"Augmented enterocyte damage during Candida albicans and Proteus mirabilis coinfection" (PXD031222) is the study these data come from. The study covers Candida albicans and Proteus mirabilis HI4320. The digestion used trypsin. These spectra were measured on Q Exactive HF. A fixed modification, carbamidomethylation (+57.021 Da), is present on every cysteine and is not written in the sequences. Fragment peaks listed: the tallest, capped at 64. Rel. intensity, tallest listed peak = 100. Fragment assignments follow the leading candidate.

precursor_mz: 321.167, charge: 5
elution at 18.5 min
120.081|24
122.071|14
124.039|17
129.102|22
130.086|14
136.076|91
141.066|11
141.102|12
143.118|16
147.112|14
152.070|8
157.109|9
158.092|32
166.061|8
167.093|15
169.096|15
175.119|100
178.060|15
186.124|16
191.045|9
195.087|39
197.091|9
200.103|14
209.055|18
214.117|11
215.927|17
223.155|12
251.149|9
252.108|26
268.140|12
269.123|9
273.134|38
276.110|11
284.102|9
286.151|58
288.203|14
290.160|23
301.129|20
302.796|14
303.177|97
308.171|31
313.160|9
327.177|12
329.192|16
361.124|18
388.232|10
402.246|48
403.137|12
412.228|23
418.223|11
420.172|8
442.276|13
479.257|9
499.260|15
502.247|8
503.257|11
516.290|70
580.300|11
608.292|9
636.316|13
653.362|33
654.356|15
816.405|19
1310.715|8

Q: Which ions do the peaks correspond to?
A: y1 175.12 | y2 303.18 | y3 402.25 | y4 516.29 | y5 2+ 327.18 | y6 816.41 | b2 214.12 | y1-H2O 157.11 | y1-NH3 158.09 | y2-NH3 286.15 | y4-NH3 499.26 | y5-NH3 636.32 | b2-NH3 197.09 | a2 186.12 | int GH-CO 167.09 | int GH 195.09 | int LH-CO 223.16 | int LH 251.15 | int HN 252.11 | int HY-CO 273.13 | int HY 301.13 | int HGL 308.17 | imm(Y) 136.08

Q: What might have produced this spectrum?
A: VNAGHGLHYHNVQR (firm, 99%)